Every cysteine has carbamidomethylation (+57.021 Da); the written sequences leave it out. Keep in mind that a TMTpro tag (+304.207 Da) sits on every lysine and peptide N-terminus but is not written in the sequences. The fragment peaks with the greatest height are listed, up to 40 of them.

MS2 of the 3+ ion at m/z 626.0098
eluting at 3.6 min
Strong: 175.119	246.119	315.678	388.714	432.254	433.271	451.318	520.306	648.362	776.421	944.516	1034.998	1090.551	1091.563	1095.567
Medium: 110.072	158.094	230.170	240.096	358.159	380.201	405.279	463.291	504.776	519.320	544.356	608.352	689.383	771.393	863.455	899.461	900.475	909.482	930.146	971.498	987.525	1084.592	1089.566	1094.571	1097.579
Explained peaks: y1 (175.119) | y4 (544.356) | y8 (987.525) | b1 (433.271) | b2 (520.306) | b3 (648.362) | b4 (776.421) | y1-NH3 (158.094) | y6-NH3 (771.393) | y7-NH3 (899.461) | a1 (405.279) | internal DEL (358.159)
Call: QSQQIAQDELR[Deamidated]VR (prob. 0.85) / none of these (prob. 0.15)
PTMs: citrullination on R11; Molecular formula: C72[13C]7H135N23[15N]2O27; Intensity explained: 41%; Bond coverage: 7 of 12; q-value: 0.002; Protein: Vacuolar protein sorting-associated protein 11 homolog (VPS11, Q9H270); Protein positions: 782-794; Species: Homo sapiens; Residues the ladder does not order: A6-E9, L10-V12

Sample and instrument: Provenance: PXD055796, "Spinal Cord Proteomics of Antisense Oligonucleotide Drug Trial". Material from Homo sapiens was analysed. Sample details: run type: fraction series; material: spinal cord tissue; extract: high-pH reversed-phase peptide fraction; fraction: 43. The protease used was trypsin. Instrument and fragmentation method: Orbitrap Astral, HCD.